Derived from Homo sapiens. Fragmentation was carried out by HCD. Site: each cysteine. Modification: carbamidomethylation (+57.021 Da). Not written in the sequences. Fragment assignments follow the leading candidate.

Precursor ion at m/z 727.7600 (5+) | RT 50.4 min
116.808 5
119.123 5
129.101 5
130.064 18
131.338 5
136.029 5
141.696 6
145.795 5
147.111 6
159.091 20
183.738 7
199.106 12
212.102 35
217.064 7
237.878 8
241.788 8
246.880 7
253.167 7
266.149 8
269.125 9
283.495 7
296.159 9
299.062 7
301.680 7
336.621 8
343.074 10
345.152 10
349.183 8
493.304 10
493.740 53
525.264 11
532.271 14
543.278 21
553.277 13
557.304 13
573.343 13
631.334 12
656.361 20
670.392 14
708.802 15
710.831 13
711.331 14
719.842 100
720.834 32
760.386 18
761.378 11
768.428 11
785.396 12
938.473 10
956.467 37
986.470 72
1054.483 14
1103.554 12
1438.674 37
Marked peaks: y1 147.111, y4 532.271, y5 631.334, y6 760.386, y8 986.470, y8++ 493.740, y13 1438.674, y13++ 719.842, b6 543.278, b7 656.361, b8 785.396, b11 956.467, y1-H2O 129.101, y13-H2O++ 710.831, y13-NH3++ 711.331, b3-H2O 212.102, b6-H2O 525.264, b11-H2O 938.473, PT internal 199.106, PPA internal 266.149, PNG internal 269.125, GPPP internal 349.183, PPPPPA internal 557.304, immonium W 159.091
Suggested sequence: ASALEALEGGGPPPPPALPTWSVPNGPSPEEVEQQK picked at isotope +1 (0.90)
Mods: none
Theoretical neutral mass: 3632.7999 Da
Share of listed intensity explained: 65%
Bonds covered: 10 of 35
From protein: Vasodilator-stimulated phosphoprotein (VASP, P50552)
Protein's organism: Homo sapiens
Stretches of unproven order: A1-A6, P12-V23, P24-S28, P29-E30, E33-Q35